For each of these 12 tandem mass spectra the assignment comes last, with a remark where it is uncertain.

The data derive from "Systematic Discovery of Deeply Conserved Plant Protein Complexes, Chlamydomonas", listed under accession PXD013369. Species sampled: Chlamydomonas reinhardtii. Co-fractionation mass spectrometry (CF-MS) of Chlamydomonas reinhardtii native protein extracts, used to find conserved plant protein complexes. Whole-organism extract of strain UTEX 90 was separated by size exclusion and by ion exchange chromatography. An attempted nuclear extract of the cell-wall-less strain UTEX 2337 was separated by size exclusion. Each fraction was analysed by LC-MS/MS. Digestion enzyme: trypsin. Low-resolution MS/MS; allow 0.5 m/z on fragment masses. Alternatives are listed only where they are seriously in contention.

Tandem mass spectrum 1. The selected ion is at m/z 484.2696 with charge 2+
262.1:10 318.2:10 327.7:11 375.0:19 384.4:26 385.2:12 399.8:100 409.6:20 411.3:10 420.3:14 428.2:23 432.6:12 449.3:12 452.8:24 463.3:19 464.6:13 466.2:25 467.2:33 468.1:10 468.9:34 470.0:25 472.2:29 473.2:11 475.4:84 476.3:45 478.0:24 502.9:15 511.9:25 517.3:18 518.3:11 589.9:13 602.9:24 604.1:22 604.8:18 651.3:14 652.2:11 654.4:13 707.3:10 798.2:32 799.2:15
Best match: AVGHTQIGGK (50%); other (50%)
Labelled peaks: b5 = 466.2 | precursor-H2O(2+) = 475.4 | b7 = 707.3

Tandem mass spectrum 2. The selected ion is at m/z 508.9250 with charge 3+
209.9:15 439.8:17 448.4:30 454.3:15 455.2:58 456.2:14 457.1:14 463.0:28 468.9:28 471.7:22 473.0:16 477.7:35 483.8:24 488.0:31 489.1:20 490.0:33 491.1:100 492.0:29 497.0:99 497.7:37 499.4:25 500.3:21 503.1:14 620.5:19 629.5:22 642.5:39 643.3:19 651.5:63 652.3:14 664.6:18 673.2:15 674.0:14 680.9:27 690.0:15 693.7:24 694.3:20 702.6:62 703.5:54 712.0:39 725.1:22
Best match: no confident match

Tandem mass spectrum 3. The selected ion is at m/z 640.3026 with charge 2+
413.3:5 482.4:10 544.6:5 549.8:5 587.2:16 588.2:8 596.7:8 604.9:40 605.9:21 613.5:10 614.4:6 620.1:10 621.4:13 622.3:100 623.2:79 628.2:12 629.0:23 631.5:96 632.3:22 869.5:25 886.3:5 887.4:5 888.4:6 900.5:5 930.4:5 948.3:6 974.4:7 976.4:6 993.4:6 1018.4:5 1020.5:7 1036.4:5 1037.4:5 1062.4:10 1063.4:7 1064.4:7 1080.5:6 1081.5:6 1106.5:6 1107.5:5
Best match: unidentified

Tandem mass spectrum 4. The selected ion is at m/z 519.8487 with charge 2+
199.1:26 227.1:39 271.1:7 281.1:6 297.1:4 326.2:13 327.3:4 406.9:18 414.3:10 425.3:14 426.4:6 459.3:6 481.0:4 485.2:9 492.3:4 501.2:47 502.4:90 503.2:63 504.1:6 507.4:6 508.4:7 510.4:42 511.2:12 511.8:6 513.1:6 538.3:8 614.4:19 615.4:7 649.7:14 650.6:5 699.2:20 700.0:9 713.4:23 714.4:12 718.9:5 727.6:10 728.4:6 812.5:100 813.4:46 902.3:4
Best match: LIVVLPSAVK (75%); other (25%)
Labelled peaks: a2 = 199.1 | b2 = 227.1 | b3 = 326.2 | y8(2+) = 406.9 | b4 = 425.3 | b4+i = 426.4 | y5 = 501.2 | b5 = 538.3 | y6 = 614.4 | y6+i = 615.4 | y7 = 713.4 | y7+i = 714.4 | y8 = 812.5 | y8+i = 813.4

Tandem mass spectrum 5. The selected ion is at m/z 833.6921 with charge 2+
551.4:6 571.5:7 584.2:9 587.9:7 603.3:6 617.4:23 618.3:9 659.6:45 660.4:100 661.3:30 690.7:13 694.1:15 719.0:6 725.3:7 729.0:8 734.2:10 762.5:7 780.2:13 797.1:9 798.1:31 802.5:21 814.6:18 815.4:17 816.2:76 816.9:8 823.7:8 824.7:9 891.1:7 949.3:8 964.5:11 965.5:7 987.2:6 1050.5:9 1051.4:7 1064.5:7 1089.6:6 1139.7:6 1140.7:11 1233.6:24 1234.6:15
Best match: unassigned

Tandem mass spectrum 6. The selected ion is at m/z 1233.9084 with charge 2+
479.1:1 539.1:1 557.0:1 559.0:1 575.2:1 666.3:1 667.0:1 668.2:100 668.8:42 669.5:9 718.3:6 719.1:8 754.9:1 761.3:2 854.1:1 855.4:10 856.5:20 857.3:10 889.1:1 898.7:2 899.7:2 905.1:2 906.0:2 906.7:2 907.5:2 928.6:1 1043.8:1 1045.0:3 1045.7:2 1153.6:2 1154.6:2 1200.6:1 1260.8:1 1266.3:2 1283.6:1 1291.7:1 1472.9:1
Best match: none found

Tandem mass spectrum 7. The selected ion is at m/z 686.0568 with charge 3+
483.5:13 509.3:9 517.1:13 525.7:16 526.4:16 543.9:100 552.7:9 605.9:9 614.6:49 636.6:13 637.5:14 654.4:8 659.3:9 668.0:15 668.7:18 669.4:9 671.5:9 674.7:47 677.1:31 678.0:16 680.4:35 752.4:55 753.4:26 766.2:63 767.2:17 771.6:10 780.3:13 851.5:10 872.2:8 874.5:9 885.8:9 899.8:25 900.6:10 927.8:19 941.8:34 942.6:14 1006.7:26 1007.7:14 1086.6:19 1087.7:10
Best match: QLAGRPPSSRPPWQPLLR (70%); other (30%)
Labelled peaks: b5-NH3 = 509.3 | b10(2+) = 525.7 | b5 = 526.4 | y16(3+) = 605.9 | y11(2+) = 669.4 | precursor-H2O(3+) = 680.4 | y13(2+) = 766.2 | b14(2+) = 780.3 | b17(2+) = 941.8 | y8 = 1006.7 | y8+i = 1007.7

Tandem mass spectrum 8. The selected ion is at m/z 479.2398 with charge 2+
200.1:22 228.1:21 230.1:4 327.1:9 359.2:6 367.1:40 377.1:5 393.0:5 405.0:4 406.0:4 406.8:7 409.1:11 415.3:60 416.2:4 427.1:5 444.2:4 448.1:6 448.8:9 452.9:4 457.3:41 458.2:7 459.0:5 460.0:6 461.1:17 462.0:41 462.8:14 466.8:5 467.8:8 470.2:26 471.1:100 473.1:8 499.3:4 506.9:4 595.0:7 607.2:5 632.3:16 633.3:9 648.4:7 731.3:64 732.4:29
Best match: no peptide assigned

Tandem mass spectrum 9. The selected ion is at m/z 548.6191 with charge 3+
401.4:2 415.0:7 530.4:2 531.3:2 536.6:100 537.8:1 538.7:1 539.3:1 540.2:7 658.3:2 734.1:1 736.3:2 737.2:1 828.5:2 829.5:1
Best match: unassigned

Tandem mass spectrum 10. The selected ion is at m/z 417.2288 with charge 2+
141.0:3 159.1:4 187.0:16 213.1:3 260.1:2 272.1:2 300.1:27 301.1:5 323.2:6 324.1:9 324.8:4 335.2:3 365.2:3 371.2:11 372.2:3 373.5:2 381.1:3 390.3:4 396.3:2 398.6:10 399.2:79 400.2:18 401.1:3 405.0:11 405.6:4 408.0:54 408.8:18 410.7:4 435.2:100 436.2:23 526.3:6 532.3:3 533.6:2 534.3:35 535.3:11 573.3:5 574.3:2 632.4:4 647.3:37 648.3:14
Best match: GELVPYR (60%); other (40%)
Labelled peaks: a2 = 159.1 | b2 = 187.0 | a3 = 272.1 | b3 = 300.1 | y5(2+) = 324.1 | a4 = 371.2 | b4 = 399.2 | b4+i = 400.2 | precursor-H2O(2+) = 408.0 | y3 = 435.2 | y3+i = 436.2 | y4 = 534.3 | y4+i = 535.3 | y5 = 647.3 | y5+i = 648.3

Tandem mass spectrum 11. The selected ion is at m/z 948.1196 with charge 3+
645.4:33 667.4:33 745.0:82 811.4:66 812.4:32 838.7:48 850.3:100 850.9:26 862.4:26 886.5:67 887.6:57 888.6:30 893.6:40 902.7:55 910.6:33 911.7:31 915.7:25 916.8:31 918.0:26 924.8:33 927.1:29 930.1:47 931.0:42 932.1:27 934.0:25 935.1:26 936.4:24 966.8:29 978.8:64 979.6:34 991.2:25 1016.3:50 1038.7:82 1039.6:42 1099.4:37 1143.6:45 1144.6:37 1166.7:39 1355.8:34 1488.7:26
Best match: no peptide assigned

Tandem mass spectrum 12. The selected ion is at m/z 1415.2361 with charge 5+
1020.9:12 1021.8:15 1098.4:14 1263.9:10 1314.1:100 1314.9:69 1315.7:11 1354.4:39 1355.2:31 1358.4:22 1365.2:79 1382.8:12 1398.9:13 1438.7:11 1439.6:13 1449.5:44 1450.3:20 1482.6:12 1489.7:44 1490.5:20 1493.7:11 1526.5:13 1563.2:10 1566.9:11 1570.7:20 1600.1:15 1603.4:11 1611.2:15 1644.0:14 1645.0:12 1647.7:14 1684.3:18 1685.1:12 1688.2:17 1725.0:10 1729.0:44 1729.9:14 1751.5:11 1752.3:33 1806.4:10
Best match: unknown